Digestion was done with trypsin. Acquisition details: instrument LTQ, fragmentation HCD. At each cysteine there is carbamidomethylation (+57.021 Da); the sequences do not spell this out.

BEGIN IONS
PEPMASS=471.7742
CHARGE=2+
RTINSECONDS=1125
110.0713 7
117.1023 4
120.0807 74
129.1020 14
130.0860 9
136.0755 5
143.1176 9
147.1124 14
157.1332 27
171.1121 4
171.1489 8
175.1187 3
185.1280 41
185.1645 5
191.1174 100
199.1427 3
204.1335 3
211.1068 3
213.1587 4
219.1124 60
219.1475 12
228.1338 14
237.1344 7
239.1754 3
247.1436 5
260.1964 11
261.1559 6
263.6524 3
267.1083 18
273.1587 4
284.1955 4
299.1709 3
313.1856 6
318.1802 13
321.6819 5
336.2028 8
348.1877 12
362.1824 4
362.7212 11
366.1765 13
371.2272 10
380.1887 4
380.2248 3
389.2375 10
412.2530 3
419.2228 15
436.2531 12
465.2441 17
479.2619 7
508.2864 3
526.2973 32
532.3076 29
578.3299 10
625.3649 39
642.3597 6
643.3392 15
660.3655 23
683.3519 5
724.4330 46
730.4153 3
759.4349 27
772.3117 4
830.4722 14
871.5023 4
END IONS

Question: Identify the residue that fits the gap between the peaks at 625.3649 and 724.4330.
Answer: Difference 99.0681, in line with valine (V) (residue mass 99.0684).

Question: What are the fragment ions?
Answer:
110.0713,Imm-H
120.0807,Imm-F
129.1020,y1-H2O
130.0860,y1-NH3
147.1124,y1
171.1489,int VV-CO
191.1174,a2
199.1427,int VV
219.1124,b2
219.1475,int FV-CO
237.1344,int VH
247.1436,int FV
260.1964,y2
263.6524,y4^2+
267.1083,int HE
313.1856,y5^2+
318.1802,b3
336.2028,int VVH
362.1824,int HEL-H2O
362.7212,y6^2+
366.1765,int VHE
371.2272,y3-H2O
380.1887,int HEL
389.2375,y3
436.2531,y7^2+
465.2441,int VVHE
479.2619,int VHEL
508.2864,y4-H2O
526.2973,y4
625.3649,y5
683.3519,b6
724.4330,y6
871.5023,y7

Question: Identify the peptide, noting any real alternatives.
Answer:
  AFVVHELK [0.99]
Apparently also in the isolation window: LAVQLASGGK (2+, m/z 472.28): b2 185.1280, y2 204.1335, y3 261.1559, b3 284.1955, y4 348.1877, b4 412.2530, y5 419.2228, y6 532.3076, y7 660.3655, y8 759.4349, y9 830.4722